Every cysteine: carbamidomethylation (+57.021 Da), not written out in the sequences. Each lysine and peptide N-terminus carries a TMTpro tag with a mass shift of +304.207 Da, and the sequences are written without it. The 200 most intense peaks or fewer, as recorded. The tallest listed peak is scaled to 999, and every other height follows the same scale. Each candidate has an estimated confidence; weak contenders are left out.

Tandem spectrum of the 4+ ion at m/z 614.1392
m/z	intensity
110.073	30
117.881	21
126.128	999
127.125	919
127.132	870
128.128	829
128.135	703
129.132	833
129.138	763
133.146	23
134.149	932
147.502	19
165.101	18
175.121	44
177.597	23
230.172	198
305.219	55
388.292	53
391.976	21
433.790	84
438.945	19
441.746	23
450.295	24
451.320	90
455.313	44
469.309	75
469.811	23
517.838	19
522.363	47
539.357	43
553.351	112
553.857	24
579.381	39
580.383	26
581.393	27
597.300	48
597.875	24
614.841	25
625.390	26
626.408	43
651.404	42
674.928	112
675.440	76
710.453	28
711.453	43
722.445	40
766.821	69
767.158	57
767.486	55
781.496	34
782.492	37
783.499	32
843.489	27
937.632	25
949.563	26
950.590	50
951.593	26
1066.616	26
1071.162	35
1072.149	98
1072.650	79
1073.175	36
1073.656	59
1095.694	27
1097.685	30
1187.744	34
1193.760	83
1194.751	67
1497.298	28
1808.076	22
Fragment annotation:
126.128: reporter
127.125: reporter
127.132: reporter
128.128: reporter
128.135: reporter
129.132: reporter
129.138: reporter
133.146: reporter
134.149: reporter
305.219: whole tag
433.790: b2++
450.295: y7+++
451.320: y1+
469.309: b3++
469.811: b3++ M+1
517.838: b4++
522.363: y2+
553.351: b5++
553.857: b5++ M+1
626.408: y6++
651.404: y3+
674.928: y7++
710.453: y8++
722.445: y4+
Candidate sequences: {"KEAPAPPKAEAK": "99%"}
Modified residues: only the fixed ones; Molecular formula: C87[13C]28H193N19[15N]8O29; Calculated mass: 2452.5160 Da; Error: +4.8 ppm; Bonds covered: 9 of 11; Source protein: Large ribosomal subunit protein uL23 (Rpl23a, P62751); Position in protein: 7-18

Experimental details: Sample source (organism): Mus musculus. Sample conditions: material: medial prefrontal cortex. Digestion of the proteins employed trypsin. Instrument for these spectra: Orbitrap Fusion Lumos.